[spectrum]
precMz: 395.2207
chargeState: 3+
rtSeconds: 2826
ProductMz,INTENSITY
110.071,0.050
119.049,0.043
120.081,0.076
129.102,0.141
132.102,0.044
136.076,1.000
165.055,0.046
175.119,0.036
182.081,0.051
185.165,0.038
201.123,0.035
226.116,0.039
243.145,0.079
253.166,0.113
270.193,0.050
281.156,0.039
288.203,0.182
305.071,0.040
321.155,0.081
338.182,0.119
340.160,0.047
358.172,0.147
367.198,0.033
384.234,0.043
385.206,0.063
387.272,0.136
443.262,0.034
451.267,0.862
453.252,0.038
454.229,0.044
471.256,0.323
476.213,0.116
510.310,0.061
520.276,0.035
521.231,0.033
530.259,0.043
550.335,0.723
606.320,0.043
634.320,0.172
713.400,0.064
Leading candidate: NKDLYVLRY (0.99)
Mods: none
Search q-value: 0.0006
Source protein: Proteasome inhibitor PI31 subunit (PSMF1, Q92530)
Position in protein: 61-69
Precursor neutral mass: 1182.640 Da
Ion assignments: y1 (182.081) | y2 (338.182) | y3 (451.267) | y4 (550.335) | y5 (713.400) | b2 (243.145) | b3 (358.172) | b4 (471.256) | b5 (634.320) | b6++ (367.198) | y2-NH3 (321.155) | b2-NH3 (226.116) | b3-H2O (340.160) | b4-NH3 (454.229) | a4 (443.262) | LR internal (270.193) | KDLY internal (520.276) | imm Y (136.076)

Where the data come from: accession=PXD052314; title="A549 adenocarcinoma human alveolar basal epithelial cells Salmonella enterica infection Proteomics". Species in the dataset: Escherichia coli and Homo sapiens. Experimental condition: strain: A549; material: cells. No protease was used to prepare these peptides. Which instrument and fragmentation? Orbitrap Exploris 480 and HCD.